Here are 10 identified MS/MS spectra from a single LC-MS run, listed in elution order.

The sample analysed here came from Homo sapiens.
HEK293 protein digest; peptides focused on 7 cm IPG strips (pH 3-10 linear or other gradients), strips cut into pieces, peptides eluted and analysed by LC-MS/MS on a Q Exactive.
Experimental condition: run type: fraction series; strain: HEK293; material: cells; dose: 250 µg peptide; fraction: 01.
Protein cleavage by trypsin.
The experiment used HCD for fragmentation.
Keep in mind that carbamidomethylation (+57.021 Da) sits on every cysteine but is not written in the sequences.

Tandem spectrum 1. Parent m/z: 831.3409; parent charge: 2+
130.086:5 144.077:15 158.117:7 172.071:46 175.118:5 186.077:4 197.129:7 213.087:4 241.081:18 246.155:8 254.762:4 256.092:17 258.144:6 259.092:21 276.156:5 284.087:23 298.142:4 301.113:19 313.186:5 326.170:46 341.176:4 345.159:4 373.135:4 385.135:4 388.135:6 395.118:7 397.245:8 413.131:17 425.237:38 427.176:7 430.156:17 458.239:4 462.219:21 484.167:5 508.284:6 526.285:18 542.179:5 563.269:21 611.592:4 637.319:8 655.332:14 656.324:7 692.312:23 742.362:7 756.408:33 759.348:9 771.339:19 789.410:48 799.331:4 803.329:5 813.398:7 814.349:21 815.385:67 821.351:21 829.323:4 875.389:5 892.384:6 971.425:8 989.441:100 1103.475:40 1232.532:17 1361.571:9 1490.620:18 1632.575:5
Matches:
1. (+43.01)-QEEENPAEETGEEK (99%)
Share of listed intensity explained: 51%
Backbone bonds with an ion: 11 of 13
Order not shown by the fragments: G11-E12, E13-K14
Matched peaks:
130.086 5 y_1-NH3
144.077 15 a_1
158.117 7 unassigned
172.071 46 b_1
175.118 5 unassigned
186.077 4 unassigned
197.129 7 unassigned
213.087 4 unassigned
241.081 18 int EE-H2O
246.155 8 unassigned
254.762 4 unassigned
256.092 17 unassigned
258.144 6 y_2-H2O
259.092 21 int EE
276.156 5 y_2
284.087 23 b_2-NH3
298.142 4 int PAE
301.113 19 b_2
313.186 5 unassigned
326.170 46 unassigned
341.176 4 unassigned
345.159 4 unassigned
373.135 4 int EEN
385.135 4 unassigned
388.135 6 int EEE
395.118 7 unassigned
397.245 8 unassigned
413.131 17 b_3-NH3
425.237 38 unassigned
427.176 7 unassigned
430.156 17 b_3
458.239 4 unassigned
462.219 21 y_4
484.167 5 unassigned
508.284 6 unassigned
526.285 18 unassigned
542.179 5 b_4-NH3
563.269 21 y_5
611.592 4 unassigned
637.319 8 unassigned
655.332 14 unassigned
656.324 7 unassigned
692.312 23 y_6
742.362 7 unassigned
756.408 33 unassigned
759.348 9 unassigned
771.339 19 unassigned
789.410 48 unassigned
799.331 4 unassigned
803.329 5 y_7-H2O
813.398 7 unassigned
814.349 21 unassigned
815.385 67 unassigned
821.351 21 y_7
829.323 4 unassigned
875.389 5 unassigned
892.384 6 y_8
971.425 8 y_9-H2O
989.441 100 y_9
1103.475 40 y_10
1232.532 17 y_11
1361.571 9 y_12
1490.620 18 y_13
1632.575 5 unassigned

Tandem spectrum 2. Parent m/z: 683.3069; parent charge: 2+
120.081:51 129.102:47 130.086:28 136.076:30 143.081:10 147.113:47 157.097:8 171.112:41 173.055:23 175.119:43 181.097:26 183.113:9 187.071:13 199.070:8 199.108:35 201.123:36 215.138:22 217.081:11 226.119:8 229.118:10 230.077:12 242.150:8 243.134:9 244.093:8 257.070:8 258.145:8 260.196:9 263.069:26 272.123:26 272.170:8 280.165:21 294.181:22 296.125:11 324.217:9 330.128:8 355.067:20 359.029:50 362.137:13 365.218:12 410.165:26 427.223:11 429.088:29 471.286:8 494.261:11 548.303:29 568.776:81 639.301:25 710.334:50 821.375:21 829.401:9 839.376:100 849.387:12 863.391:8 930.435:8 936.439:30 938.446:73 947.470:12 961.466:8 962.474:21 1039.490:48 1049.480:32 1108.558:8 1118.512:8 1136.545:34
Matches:
1. (+43.01)-ADPTVESEEAFK (99%)
Share of listed intensity explained: 55%
Backbone bonds with an ion: 9 of 11
Order not shown by the fragments: A1-D2, S7-E8
Matched peaks:
120.081 51 F immonium
129.102 47 y_1-H2O
130.086 28 y_1-NH3
136.076 30 unassigned
143.081 10 unassigned
147.113 47 y_1
157.097 8 unassigned
171.112 41 int PT-CO
173.055 23 unassigned
175.119 43 unassigned
181.097 26 int PT-H2O
183.113 9 int TV-H2O
187.071 13 unassigned
199.070 8 int ES-H2O
199.108 35 int PT
201.123 36 int TV
215.138 22 unassigned
217.081 11 int ES
226.119 8 unassigned
229.118 10 int VE
230.077 12 b_2
242.150 8 unassigned
243.134 9 unassigned
244.093 8 unassigned
257.070 8 unassigned
258.145 8 unassigned
260.196 9 unassigned
263.069 26 unassigned
272.123 26 unassigned
272.170 8 unassigned
280.165 21 unassigned
294.181 22 y_2
296.125 11 unassigned
324.217 9 unassigned
330.128 8 int EEA
355.067 20 unassigned
359.029 50 unassigned
362.137 13 unassigned
365.218 12 y_3
410.165 26 b_4-H2O
427.223 11 unassigned
429.088 29 unassigned
471.286 8 unassigned
494.261 11 y_4
548.303 29 unassigned
568.776 81 y_10 2+
639.301 25 unassigned
710.334 50 y_6
821.375 21 unassigned
829.401 9 unassigned
839.376 100 y_7
849.387 12 unassigned
863.391 8 unassigned
930.435 8 unassigned
936.439 30 unassigned
938.446 73 y_8
947.470 12 unassigned
961.466 8 unassigned
962.474 21 unassigned
1039.490 48 y_9
1049.480 32 unassigned
1108.558 8 unassigned
1118.512 8 unassigned
1136.545 34 y_10

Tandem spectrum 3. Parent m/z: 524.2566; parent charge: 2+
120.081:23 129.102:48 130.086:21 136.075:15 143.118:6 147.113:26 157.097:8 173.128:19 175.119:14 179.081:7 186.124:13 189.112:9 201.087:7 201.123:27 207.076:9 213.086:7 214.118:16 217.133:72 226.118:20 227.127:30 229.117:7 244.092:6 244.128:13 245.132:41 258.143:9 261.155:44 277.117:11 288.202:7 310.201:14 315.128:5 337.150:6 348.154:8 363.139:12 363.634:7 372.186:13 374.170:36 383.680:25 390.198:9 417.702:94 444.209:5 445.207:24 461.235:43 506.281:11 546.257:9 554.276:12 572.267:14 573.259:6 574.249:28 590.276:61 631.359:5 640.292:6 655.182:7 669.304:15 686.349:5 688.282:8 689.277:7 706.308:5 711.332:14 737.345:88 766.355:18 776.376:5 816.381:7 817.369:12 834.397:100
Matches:
1. (+43.01)-GLPFEAENK (99%)
Share of listed intensity explained: 60%
Backbone bonds with an ion: 7 of 8
Order not shown by the fragments: G1-L2
Matched peaks:
120.081 23 F immonium
129.102 48 y_1-H2O
130.086 21 y_1-NH3
136.075 15 unassigned
143.118 6 unassigned
147.113 26 y_1
157.097 8 unassigned
173.128 19 unassigned
175.119 14 unassigned
179.081 7 unassigned
186.124 13 a_2
189.112 9 unassigned
201.087 7 int EA
201.123 27 unassigned
207.076 9 unassigned
213.086 7 unassigned
214.118 16 b_2
217.133 72 unassigned
226.118 20 unassigned
227.127 30 unassigned
229.117 7 unassigned
244.092 6 int EN
244.128 13 y_2-NH3
245.132 41 unassigned
258.143 9 unassigned
261.155 44 y_2
277.117 11 int FE
288.202 7 unassigned
310.201 14 unassigned
315.128 5 int AEN
337.150 6 unassigned
348.154 8 int FEA
363.139 12 unassigned
363.634 7 unassigned
372.186 13 y_3-H2O
374.170 36 int PFE
383.680 25 unassigned
390.198 9 y_3
417.702 94 y_7 2+
444.209 5 y_4-NH3
445.207 24 int PFEA
461.235 43 y_4
506.281 11 unassigned
546.257 9 unassigned
554.276 12 unassigned
572.267 14 y_5-H2O
573.259 6 unassigned
574.249 28 int PFEAE
590.276 61 y_5
631.359 5 unassigned
640.292 6 unassigned
655.182 7 unassigned
669.304 15 unassigned
686.349 5 unassigned
688.282 8 unassigned
689.277 7 unassigned
706.308 5 unassigned
711.332 14 unassigned
737.345 88 y_6
766.355 18 unassigned
776.376 5 unassigned
816.381 7 y_7-H2O
817.369 12 y_7-NH3
834.397 100 y_7

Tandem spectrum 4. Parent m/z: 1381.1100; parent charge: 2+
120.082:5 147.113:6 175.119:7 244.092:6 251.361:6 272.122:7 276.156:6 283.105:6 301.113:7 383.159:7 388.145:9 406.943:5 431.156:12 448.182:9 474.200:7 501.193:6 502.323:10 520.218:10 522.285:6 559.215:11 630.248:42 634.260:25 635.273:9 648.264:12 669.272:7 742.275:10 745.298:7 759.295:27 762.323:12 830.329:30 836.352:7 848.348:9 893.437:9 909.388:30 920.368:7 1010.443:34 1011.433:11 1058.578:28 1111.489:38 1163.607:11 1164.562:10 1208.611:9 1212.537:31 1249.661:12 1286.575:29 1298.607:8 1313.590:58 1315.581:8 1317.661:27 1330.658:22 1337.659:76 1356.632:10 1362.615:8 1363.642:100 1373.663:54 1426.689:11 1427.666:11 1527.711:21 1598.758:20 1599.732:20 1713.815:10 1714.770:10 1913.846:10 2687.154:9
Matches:
1. EFGDQAEAAQDATLTTTTFQNEDEK via the M+1 peak (85%)
Share of listed intensity explained: 45%
Backbone bonds with an ion: 16 of 24
Order not shown by the fragments: E1-A6, E7-A8, A9-Q10, E22-D23
Matched peaks:
120.082 5 F immonium
147.113 6 y_1
175.119 7 unassigned
244.092 6 int DQ
251.361 6 unassigned
272.122 7 int AEA
276.156 6 y_2
283.105 6 unassigned
301.113 7 int GDQ
383.159 7 unassigned
388.145 9 unassigned
406.943 5 unassigned
431.156 12 b_4-H2O
448.182 9 int FGDQ
474.200 7 unassigned
501.193 6 unassigned
502.323 10 unassigned
520.218 10 y_4
522.285 6 unassigned
559.215 11 b_5-H2O
630.248 42 b_6-H2O
634.260 25 y_5
635.273 9 unassigned
648.264 12 b_6
669.272 7 unassigned
742.275 10 unassigned
745.298 7 y_6-NH3
759.295 27 b_7-H2O
762.323 12 y_6
830.329 30 b_8-H2O
836.352 7 unassigned
848.348 9 b_8
893.437 9 unassigned
909.388 30 y_7
920.368 7 unassigned
1010.443 34 y_8
1011.433 11 unassigned
1058.578 28 unassigned
1111.489 38 y_9
1163.607 11 unassigned
1164.562 10 unassigned
1208.611 9 unassigned
1212.537 31 y_10
1249.661 12 unassigned
1286.575 29 unassigned
1298.607 8 unassigned
1313.590 58 y_11
1315.581 8 unassigned
1317.661 27 unassigned
1330.658 22 unassigned
1337.659 76 unassigned
1356.632 10 unassigned
1362.615 8 unassigned
1363.642 100 unassigned
1373.663 54 unassigned
1426.689 11 y_12
1427.666 11 unassigned
1527.711 21 y_13
1598.758 20 y_14
1599.732 20 unassigned
1713.815 10 y_15
1714.770 10 unassigned
1913.846 10 unassigned
2687.154 9 unassigned

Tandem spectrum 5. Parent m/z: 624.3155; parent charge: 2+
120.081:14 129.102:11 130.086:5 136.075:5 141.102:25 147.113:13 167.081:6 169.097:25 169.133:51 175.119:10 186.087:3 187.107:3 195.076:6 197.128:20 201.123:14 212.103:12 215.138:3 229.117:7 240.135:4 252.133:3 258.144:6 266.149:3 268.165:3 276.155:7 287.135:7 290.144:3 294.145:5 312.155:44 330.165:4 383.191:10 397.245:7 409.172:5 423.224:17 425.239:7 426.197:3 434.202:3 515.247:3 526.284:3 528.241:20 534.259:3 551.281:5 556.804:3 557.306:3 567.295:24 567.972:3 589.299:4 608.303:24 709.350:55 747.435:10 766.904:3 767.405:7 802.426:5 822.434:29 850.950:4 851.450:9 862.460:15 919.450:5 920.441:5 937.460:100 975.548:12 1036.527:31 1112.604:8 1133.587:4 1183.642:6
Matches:
1. (+43.01)-APVDITGQFEK (99%)
Share of listed intensity explained: 69%
Backbone bonds with an ion: 10 of 10
Order not shown by the fragments: none
Matched peaks:
120.081 14 F immonium
129.102 11 y_1-H2O
130.086 5 y_1-NH3
136.075 5 unassigned
141.102 25 unassigned
147.113 13 y_1
167.081 6 unassigned
169.097 25 unassigned
169.133 51 int PV-CO
175.119 10 unassigned
186.087 3 int GQ
187.107 3 unassigned
195.076 6 unassigned
197.128 20 int PV
201.123 14 int DI-CO
212.103 12 b_2
215.138 3 int IT
229.117 7 int DI
240.135 4 unassigned
252.133 3 unassigned
258.144 6 y_2-H2O
266.149 3 unassigned
268.165 3 unassigned
276.155 7 y_2
287.135 7 int TGQ
290.144 3 unassigned
294.145 5 unassigned
312.155 44 int PVD
330.165 4 int DIT
383.191 10 unassigned
397.245 7 unassigned
409.172 5 unassigned
423.224 17 y_3
425.239 7 int PVDI
426.197 3 b_4
434.202 3 int TGQF
515.247 3 unassigned
526.284 3 int PVDIT
528.241 20 unassigned
534.259 3 y_4-NH3
551.281 5 y_4
556.804 3 unassigned
557.306 3 unassigned
567.295 24 y_10 2+
567.972 3 unassigned
589.299 4 unassigned
608.303 24 y_5
709.350 55 y_6
747.435 10 unassigned
766.904 3 unassigned
767.405 7 unassigned
802.426 5 unassigned
822.434 29 y_7
850.950 4 unassigned
851.450 9 unassigned
862.460 15 unassigned
919.450 5 y_8-H2O
920.441 5 y_8-NH3
937.460 100 y_8
975.548 12 unassigned
1036.527 31 y_9
1112.604 8 unassigned
1133.587 4 y_10
1183.642 6 unassigned

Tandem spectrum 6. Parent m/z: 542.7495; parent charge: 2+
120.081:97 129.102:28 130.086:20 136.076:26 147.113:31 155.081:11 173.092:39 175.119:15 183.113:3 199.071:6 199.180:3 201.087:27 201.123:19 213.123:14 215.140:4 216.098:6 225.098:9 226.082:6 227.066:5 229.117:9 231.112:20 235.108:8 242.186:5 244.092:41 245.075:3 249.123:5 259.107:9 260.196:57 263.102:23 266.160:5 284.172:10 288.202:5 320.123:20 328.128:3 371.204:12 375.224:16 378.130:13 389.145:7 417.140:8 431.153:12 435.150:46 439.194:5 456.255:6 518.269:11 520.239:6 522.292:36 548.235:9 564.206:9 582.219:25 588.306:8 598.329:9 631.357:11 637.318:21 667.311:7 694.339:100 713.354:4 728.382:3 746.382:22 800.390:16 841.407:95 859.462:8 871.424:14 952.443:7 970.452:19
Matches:
1. (+43.01)-AEFGDFDIK (99%)
Share of listed intensity explained: 62%
Backbone bonds with an ion: 8 of 8
Order not shown by the fragments: none
Matched peaks:
120.081 97 F immonium
129.102 28 y_1-H2O
130.086 20 y_1-NH3
136.076 26 unassigned
147.113 31 y_1
155.081 11 unassigned
173.092 39 unassigned
175.119 15 unassigned
183.113 3 unassigned
199.071 6 unassigned
199.180 3 unassigned
201.087 27 unassigned
201.123 19 int DI-CO
213.123 14 unassigned
215.140 4 unassigned
216.098 6 a_2
225.098 9 unassigned
226.082 6 b_2-H2O
227.066 5 unassigned
229.117 9 int DI
231.112 20 unassigned
235.108 8 int DF-CO
242.186 5 y_2-H2O
244.092 41 b_2
245.075 3 unassigned
249.123 5 unassigned
259.107 9 unassigned
260.196 57 y_2
263.102 23 int DF
266.160 5 unassigned
284.172 10 unassigned
288.202 5 unassigned
320.123 20 int FGD
328.128 3 unassigned
371.204 12 unassigned
375.224 16 y_3
378.130 13 int DFD
389.145 7 unassigned
417.140 8 unassigned
431.153 12 unassigned
435.150 46 int GDFD
439.194 5 unassigned
456.255 6 unassigned
518.269 11 unassigned
520.239 6 unassigned
522.292 36 y_4
548.235 9 unassigned
564.206 9 unassigned
582.219 25 unassigned
588.306 8 unassigned
598.329 9 unassigned
631.357 11 unassigned
637.318 21 y_5
667.311 7 unassigned
694.339 100 y_6
713.354 4 unassigned
728.382 3 unassigned
746.382 22 unassigned
800.390 16 unassigned
841.407 95 y_7
859.462 8 unassigned
871.424 14 unassigned
952.443 7 y_8-H2O
970.452 19 y_8

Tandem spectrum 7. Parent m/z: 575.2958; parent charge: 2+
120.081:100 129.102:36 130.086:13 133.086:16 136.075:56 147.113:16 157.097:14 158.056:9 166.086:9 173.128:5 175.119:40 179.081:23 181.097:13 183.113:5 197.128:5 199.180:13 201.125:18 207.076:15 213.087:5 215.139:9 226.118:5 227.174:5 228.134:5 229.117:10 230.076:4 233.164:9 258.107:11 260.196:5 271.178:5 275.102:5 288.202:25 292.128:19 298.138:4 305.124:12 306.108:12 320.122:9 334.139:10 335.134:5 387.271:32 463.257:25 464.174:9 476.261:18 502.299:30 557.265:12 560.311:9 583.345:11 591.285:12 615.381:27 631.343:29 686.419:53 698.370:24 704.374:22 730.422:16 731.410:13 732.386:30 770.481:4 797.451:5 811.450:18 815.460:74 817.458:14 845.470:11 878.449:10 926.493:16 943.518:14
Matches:
1. (+43.01)-YQEALDVIR (99%)
Share of listed intensity explained: 44%
Backbone bonds with an ion: 8 of 8
Order not shown by the fragments: none
Matched peaks:
120.081 100 unassigned
129.102 36 unassigned
130.086 13 unassigned
133.086 16 unassigned
136.075 56 Y immonium
147.113 16 unassigned
157.097 14 unassigned
158.056 9 unassigned
166.086 9 unassigned
173.128 5 unassigned
175.119 40 y_1
179.081 23 a_1
181.097 13 unassigned
183.113 5 unassigned
197.128 5 unassigned
199.180 13 unassigned
201.125 18 int LD-CO
207.076 15 b_1
213.087 5 unassigned
215.139 9 unassigned
226.118 5 unassigned
227.174 5 unassigned
228.134 5 unassigned
229.117 10 int LD
230.076 4 unassigned
233.164 9 unassigned
258.107 11 int QE
260.196 5 unassigned
271.178 5 y_2-NH3
275.102 5 unassigned
288.202 25 y_2
292.128 19 unassigned
298.138 4 unassigned
305.124 12 unassigned
306.108 12 unassigned
320.122 9 unassigned
334.139 10 unassigned
335.134 5 b_2
387.271 32 y_3
463.257 25 y_8-H2O 2+
464.174 9 b_3
476.261 18 unassigned
502.299 30 y_4
557.265 12 unassigned
560.311 9 unassigned
583.345 11 unassigned
591.285 12 unassigned
615.381 27 y_5
631.343 29 unassigned
686.419 53 y_6
698.370 24 unassigned
704.374 22 unassigned
730.422 16 unassigned
731.410 13 unassigned
732.386 30 unassigned
770.481 4 unassigned
797.451 5 y_7-H2O
811.450 18 unassigned
815.460 74 y_7
817.458 14 unassigned
845.470 11 unassigned
878.449 10 unassigned
926.493 16 y_8-NH3
943.518 14 y_8

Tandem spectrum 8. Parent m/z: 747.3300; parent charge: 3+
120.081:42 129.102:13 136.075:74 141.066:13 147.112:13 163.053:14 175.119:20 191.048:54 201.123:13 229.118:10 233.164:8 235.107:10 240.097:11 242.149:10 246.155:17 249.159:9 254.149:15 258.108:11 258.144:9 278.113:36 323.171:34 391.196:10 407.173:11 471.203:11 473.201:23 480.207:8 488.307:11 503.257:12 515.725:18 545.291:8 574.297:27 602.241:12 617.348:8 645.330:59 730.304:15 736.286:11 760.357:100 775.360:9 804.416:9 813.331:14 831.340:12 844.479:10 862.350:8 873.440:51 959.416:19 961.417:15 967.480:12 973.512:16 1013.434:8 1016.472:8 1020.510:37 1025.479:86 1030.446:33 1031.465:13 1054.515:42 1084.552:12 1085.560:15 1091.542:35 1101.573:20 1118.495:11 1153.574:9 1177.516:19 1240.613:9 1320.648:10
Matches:
1. (+43.01)-M(+15.99)PPYDEQTQAFIDAAQEAR (99%)
Share of listed intensity explained: 59%
Backbone bonds with an ion: 11 of 18
Order not shown by the fragments: P2-Q7, T8-Q9, Q16-E17
Matched peaks:
120.081 42 F immonium
129.102 13 unassigned
136.075 74 Y immonium
141.066 13 unassigned
147.112 13 unassigned
163.053 14 a_1
175.119 20 y_1
191.048 54 b_1
201.123 13 int ID-CO
229.118 10 int ID
233.164 8 unassigned
235.107 10 unassigned
240.097 11 int EQ-H2O
242.149 10 unassigned
246.155 17 y_2
249.159 9 unassigned
254.149 15 unassigned
258.108 11 int EQ
258.144 9 unassigned
278.113 36 unassigned
323.171 34 y_6 2+
391.196 10 unassigned
407.173 11 unassigned
471.203 11 unassigned
473.201 23 int PPYD
480.207 8 unassigned
488.307 11 unassigned
503.257 12 y_4
515.725 18 unassigned
545.291 8 unassigned
574.297 27 y_5
602.241 12 int PPYDE
617.348 8 unassigned
645.330 59 y_6
730.304 15 int PPYDEQ
736.286 11 unassigned
760.357 100 y_7
775.360 9 unassigned
804.416 9 unassigned
813.331 14 unassigned
831.340 12 unassigned
844.479 10 unassigned
862.350 8 unassigned
873.440 51 y_8
959.416 19 unassigned
961.417 15 unassigned
967.480 12 unassigned
973.512 16 unassigned
1013.434 8 unassigned
1016.472 8 y_18-H2O 2+
1020.510 37 y_9
1025.479 86 y_18 2+
1030.446 33 unassigned
1031.465 13 unassigned
1054.515 42 unassigned
1084.552 12 unassigned
1085.560 15 unassigned
1091.542 35 y_10
1101.573 20 unassigned
1118.495 11 unassigned
1153.574 9 unassigned
1177.516 19 unassigned
1240.613 9 unassigned
1320.648 10 y_12

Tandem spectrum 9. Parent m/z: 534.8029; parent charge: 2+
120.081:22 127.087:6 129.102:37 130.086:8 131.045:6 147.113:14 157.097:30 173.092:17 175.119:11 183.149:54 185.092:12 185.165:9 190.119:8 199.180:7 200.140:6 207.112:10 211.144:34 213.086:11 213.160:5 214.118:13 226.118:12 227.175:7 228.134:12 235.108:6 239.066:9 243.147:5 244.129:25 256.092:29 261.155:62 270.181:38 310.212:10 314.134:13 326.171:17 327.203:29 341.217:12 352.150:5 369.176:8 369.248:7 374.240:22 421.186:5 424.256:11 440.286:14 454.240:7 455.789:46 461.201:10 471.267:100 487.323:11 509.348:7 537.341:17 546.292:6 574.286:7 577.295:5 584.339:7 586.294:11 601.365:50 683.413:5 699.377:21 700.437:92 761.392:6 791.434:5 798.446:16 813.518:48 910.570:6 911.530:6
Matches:
1. (+43.01)-DPLVNLINK (99%)
Share of listed intensity explained: 50%
Backbone bonds with an ion: 8 of 8
Order not shown by the fragments: none
Matched peaks:
120.081 22 unassigned
127.087 6 unassigned
129.102 37 y_1-H2O
130.086 8 y_1-NH3
131.045 6 a_1
147.113 14 y_1
157.097 30 unassigned
173.092 17 unassigned
175.119 11 unassigned
183.149 54 unassigned
185.092 12 unassigned
185.165 9 unassigned
190.119 8 unassigned
199.180 7 unassigned
200.140 6 unassigned
207.112 10 unassigned
211.144 34 unassigned
213.086 11 unassigned
213.160 5 unassigned
214.118 13 unassigned
226.118 12 unassigned
227.175 7 unassigned
228.134 12 unassigned
235.108 6 unassigned
239.066 9 unassigned
243.147 5 y_2-H2O
244.129 25 y_2-NH3
256.092 29 b_2
261.155 62 y_2
270.181 38 unassigned
310.212 10 int PLV
314.134 13 unassigned
326.171 17 unassigned
327.203 29 int LVN
341.217 12 int NLI
352.150 5 unassigned
369.176 8 b_3
369.248 7 unassigned
374.240 22 y_3
421.186 5 unassigned
424.256 11 int PLVN
440.286 14 int LVNL
454.240 7 unassigned
455.789 46 y_8 2+
461.201 10 unassigned
471.267 100 unassigned
487.323 11 y_4
509.348 7 unassigned
537.341 17 int PLVNL
546.292 6 unassigned
574.286 7 unassigned
577.295 5 unassigned
584.339 7 y_5-NH3
586.294 11 unassigned
601.365 50 y_5
683.413 5 y_6-NH3
699.377 21 unassigned
700.437 92 y_6
761.392 6 unassigned
791.434 5 b_7-NH3
798.446 16 unassigned
813.518 48 y_7
910.570 6 y_8
911.530 6 unassigned

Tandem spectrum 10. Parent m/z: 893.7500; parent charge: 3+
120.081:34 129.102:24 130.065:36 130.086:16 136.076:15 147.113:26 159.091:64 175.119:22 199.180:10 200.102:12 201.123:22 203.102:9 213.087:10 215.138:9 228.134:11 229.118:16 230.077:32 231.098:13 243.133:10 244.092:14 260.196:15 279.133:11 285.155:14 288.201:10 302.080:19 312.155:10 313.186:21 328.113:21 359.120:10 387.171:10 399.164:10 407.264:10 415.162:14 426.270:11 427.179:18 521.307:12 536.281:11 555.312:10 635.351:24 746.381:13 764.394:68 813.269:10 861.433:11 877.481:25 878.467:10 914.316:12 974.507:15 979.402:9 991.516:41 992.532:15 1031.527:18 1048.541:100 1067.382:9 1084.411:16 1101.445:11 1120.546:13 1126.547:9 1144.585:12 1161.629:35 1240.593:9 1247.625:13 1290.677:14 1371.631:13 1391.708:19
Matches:
1. DNENDNQTGLWTELGNIENNFLK via the M+1 peak (90%)
Share of listed intensity explained: 62%
Backbone bonds with an ion: 15 of 22
Order not shown by the fragments: D1-N2, N4-L10
Matched peaks:
120.081 34 F immonium
129.102 24 y_1-H2O
130.065 36 unassigned
130.086 16 y_1-NH3
136.076 15 unassigned
147.113 26 y_1
159.091 64 W immonium
175.119 22 unassigned
199.180 10 unassigned
200.102 12 unassigned
201.123 22 unassigned
203.102 9 int TE-CO
213.087 10 int TE-H2O
215.138 9 int EL-CO
228.134 11 int NI
229.118 16 unassigned
230.077 32 b_2
231.098 13 int TE
243.133 10 int EL
244.092 14 int NE
260.196 15 y_2
279.133 11 unassigned
285.155 14 int LGN
288.201 10 unassigned
302.080 19 unassigned
312.155 10 unassigned
313.186 21 unassigned
328.113 21 unassigned
359.120 10 b_3
387.171 10 unassigned
399.164 10 unassigned
407.264 10 y_3
415.162 14 unassigned
426.270 11 unassigned
427.179 18 unassigned
521.307 12 y_4
536.281 11 unassigned
555.312 10 unassigned
635.351 24 y_5
746.381 13 y_6-H2O
764.394 68 y_6
813.269 10 b_7-NH3
861.433 11 unassigned
877.481 25 y_7
878.467 10 unassigned
914.316 12 b_8-NH3
974.507 15 unassigned
979.402 9 unassigned
991.516 41 y_8
992.532 15 unassigned
1031.527 18 unassigned
1048.541 100 y_9
1067.382 9 unassigned
1084.411 16 b_10-NH3
1101.445 11 b_10
1120.546 13 unassigned
1126.547 9 unassigned
1144.585 12 y_10-NH3
1161.629 35 y_10
1240.593 9 unassigned
1247.625 13 unassigned
1290.677 14 y_11
1371.631 13 unassigned
1391.708 19 y_12